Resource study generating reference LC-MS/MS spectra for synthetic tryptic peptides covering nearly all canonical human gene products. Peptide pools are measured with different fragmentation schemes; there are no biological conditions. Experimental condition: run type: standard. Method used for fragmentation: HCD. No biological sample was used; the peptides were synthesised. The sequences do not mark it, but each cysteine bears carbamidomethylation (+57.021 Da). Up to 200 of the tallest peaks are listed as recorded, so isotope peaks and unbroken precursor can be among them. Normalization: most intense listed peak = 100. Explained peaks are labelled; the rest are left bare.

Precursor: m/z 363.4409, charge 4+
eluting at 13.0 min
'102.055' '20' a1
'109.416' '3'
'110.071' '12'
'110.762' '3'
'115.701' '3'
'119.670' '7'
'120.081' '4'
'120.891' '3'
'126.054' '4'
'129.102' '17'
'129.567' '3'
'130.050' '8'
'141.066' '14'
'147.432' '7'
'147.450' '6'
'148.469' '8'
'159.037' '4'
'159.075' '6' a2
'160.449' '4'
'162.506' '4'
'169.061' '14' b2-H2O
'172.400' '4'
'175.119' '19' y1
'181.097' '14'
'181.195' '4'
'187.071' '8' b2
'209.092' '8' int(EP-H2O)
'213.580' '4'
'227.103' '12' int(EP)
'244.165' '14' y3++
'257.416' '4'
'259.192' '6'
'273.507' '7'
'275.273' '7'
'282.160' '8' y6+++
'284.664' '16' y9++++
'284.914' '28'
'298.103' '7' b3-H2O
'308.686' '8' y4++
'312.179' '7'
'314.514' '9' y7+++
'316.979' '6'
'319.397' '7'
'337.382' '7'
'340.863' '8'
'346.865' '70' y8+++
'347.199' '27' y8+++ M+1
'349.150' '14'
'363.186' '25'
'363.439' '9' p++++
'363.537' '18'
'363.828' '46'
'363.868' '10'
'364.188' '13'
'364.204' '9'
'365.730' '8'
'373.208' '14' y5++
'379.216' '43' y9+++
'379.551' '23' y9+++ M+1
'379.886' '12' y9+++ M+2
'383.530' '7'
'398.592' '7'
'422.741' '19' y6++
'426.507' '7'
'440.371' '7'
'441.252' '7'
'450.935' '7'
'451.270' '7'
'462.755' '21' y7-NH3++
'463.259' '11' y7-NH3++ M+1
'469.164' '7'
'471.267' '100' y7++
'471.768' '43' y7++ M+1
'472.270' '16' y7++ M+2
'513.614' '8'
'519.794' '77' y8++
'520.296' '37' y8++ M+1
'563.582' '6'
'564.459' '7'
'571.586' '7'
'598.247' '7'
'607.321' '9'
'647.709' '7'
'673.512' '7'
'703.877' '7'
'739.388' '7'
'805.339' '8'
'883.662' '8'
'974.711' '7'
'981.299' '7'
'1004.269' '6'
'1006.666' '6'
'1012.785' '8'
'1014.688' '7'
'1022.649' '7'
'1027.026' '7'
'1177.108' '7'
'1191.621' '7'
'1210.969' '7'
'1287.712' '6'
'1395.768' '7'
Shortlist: {"EGEPPPVEERRR": 0.99}
Elemental formula: C60H99N21O21
Theoretical neutral mass: 1449.7324 Da
Precursor error: +1.4 ppm
Explained intensity: 53%
Observed mass: 1449.734 Da
Stretches of unproven order: E1-G2